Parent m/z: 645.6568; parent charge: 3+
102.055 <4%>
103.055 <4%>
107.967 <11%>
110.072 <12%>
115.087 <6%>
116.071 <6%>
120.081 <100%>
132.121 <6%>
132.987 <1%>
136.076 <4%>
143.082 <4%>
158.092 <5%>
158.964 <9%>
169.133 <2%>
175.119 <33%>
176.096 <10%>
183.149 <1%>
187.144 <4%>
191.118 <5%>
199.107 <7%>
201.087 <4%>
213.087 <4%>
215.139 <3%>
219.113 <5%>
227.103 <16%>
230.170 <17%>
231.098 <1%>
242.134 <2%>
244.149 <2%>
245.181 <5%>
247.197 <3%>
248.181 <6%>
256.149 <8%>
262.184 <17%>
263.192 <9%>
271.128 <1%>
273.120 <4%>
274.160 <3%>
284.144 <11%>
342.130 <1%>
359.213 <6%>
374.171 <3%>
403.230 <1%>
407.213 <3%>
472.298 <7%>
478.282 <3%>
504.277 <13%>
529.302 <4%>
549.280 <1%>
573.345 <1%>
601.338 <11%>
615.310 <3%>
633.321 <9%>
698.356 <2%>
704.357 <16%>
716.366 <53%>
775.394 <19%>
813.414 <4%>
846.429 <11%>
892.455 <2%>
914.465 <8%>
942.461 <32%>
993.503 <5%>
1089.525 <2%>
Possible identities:
- (+229.16)-ELEDPEFAAAETLDR [very strong]
Modified residues: a TMT 6/10/11-plex tag on the N-terminus; Chemical formula: C81[13C]4H132N19[15N]O31; Precursor error: +0.7 ppm; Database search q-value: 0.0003; Protein: Spermatogenesis-associated serine-rich protein 2 (Spats2, Q8K1N4); Residues whose order the peaks leave open: L13-D14
Matched peaks:
ion	m/z
y1	175.119
y3	403.230
y4	504.277
y5	633.321
y6	704.357
y7	775.394
y8	846.429
y9	993.503
b1	359.213
b2	472.298
b3	601.338
b4	716.366
b5	813.414
b6	942.461
b7	1089.525
y1-NH3	158.092
y2-NH3	273.120
y5-H2O	615.310
b4-H2O	698.356
a3	573.345
a6	914.465
int. AA-CO	115.087
int. AA	143.082
int. TL-CO	187.144
int. FA-CO	191.118
int. PE-CO	199.107
int. AE	201.087
int. DP	213.087
int. TL	215.139
int. FA	219.113
int. PE	227.103
int. ET	231.098
int. EDP	342.130
int. PEF	374.171
imm(E)	102.055
imm(F)	120.081
intact tag	230.170

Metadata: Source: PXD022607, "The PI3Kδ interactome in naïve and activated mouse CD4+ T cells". This one is from Mus musculus. Conditions of this sample: material: CD4+ T cell blasts; extract: streptavidin affinity purification; mixed: p110δ-AviTag vs control pull-down, unstimulated vs TCR-stimulated. Cleaved with trypsin. Recorded with HCD fragmentation (instrument: Q Exactive Plus).